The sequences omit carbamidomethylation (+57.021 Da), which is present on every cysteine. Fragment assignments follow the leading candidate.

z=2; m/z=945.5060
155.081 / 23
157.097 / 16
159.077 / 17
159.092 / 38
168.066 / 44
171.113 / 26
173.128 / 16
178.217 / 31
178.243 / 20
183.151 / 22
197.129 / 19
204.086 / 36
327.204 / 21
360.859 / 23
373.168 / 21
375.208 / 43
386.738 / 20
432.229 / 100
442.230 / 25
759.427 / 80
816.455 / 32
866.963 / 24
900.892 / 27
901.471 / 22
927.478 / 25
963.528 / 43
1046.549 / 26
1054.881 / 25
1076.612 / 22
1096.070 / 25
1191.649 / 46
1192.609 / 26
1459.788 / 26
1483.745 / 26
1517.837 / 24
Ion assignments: y3 (375.21) | y4 (432.23) | y8 (816.46) | y9 (963.53) | y10 (1076.61) | y11 (1191.65) | y14 (1517.84) | y14^2 (759.43) | b2 (159.08) | b4 (373.17) | b9 (927.48) | int GP (155.08) | int AV (171.11) | int PTK (327.20) | int DPTK (442.23)
Plausible peptides:
1. SAVDPTKDIFTGLIGPMK - fairly confident, 90%
Calculated mass: 1888.9968 Da; Precursor error: +0.3 ppm; Share of listed intensity explained: 52%; Backbone bonds with an ion: 8 of 17; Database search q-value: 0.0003; Peptide ends: one end was not made by the enzyme

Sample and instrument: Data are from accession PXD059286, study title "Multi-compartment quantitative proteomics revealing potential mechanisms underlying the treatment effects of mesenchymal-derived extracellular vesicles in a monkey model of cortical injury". Source organism: Macaca mulatta. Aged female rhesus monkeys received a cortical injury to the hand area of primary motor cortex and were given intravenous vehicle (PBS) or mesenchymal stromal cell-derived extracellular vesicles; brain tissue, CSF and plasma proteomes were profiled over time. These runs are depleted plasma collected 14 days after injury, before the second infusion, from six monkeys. Sample conditions: material: depleted plasma; health: cortical injury of primary motor cortex; time: 14 days after injury (before second infusion). Digest: trypsin. Acquisition details: instrument Orbitrap Fusion Lumos, fragmentation HCD.